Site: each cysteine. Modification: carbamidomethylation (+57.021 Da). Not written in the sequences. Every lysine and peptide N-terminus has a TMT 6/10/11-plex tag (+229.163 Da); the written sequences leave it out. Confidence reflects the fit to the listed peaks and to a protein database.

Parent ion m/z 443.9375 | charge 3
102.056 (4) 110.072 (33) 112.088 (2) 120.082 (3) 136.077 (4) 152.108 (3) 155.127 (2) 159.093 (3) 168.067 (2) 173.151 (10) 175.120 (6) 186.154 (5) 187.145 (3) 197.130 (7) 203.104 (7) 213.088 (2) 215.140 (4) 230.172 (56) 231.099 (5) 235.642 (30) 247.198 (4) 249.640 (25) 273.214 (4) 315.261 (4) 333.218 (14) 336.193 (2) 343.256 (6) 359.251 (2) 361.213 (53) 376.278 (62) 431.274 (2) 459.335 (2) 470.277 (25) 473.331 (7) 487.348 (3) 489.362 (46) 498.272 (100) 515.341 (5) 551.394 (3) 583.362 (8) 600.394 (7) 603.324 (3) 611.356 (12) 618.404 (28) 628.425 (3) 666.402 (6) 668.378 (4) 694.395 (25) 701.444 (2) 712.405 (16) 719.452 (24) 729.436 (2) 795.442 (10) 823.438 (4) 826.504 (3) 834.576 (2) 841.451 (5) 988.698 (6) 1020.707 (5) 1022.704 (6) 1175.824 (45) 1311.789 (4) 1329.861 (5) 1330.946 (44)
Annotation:
376.278: y1 +K
489.362: y2 +L
618.404: y3 +E
719.452: y4 +T
361.213: b1 +M
498.272: b2 +H
249.640: b2 2+
611.356: b3 +L
712.405: b4 +T
841.451: b5 +E
359.251: y1-NH3
600.394: y3-H2O
701.444: y4-H2O
694.395: b4-H2O
823.438: b5-H2O
333.218: a1
470.277: a2
583.362: a3
187.145: LT-CO internal
197.130: LT-H2O internal
203.104: TE-CO internal
213.088: TE-H2O internal
215.140: LT internal
231.099: TE internal
102.056: imm(E)
110.072: imm(H)
230.172: intact tag
Potential peptides:
1) MHLTELK	0.99
Molecular formula: C54[13C]8H106N12[15N]2O15S
Precursor error: +1.1 ppm
Share of listed intensity explained: 69%
Backbone bonds with an ion: 6 of 6
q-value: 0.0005
Protein: Transcription termination factor Rho (rho, A0AAE5ZEC5)
Position in protein: 1-7
Organism: Cupriavidus necator

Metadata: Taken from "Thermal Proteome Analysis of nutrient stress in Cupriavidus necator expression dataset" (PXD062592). The sample analysed here came from Cupriavidus necator H16. Recorded for this sample: strain: H16; material: cells. The peptides come from proteins digested with trypsin. Note that the instrument was Q Exactive. Charge deconvolution was applied to those fragments whose charge was readable.